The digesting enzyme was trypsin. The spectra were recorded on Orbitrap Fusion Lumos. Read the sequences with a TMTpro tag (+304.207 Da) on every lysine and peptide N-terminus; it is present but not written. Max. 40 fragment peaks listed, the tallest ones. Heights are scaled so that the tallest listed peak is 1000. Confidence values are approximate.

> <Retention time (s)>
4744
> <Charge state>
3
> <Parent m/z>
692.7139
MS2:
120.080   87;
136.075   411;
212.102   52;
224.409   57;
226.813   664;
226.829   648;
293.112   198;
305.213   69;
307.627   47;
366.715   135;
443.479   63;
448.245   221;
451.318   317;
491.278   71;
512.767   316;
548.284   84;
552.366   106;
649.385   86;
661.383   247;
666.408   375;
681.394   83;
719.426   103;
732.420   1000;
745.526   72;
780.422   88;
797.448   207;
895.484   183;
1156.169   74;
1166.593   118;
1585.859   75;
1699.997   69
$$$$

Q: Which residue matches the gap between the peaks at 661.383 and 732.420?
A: Measured gap 71.037 versus residue mass 71.037: a match to alanine (A).

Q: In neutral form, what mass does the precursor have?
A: In daltons, 2075.120, from (m/z − 1.00728) × 3.

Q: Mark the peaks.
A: y1 451.318, y2 552.366, y3 666.408, y4 797.448, y12 1585.859, b2 491.278, b4 661.383, b5 732.420, b6 895.484, b9 1166.593, y3-NH3 649.385, y4-NH3 780.422, int(YE) 293.112, imm. Y 136.075, cleaved tag 305.213

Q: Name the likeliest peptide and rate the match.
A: GQ(+0.98)IGAYEAALMNTK (prob. 0.95)

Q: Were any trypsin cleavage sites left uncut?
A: Missed cleavages: none.

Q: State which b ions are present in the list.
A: b2, b4, b5, b6 and b9.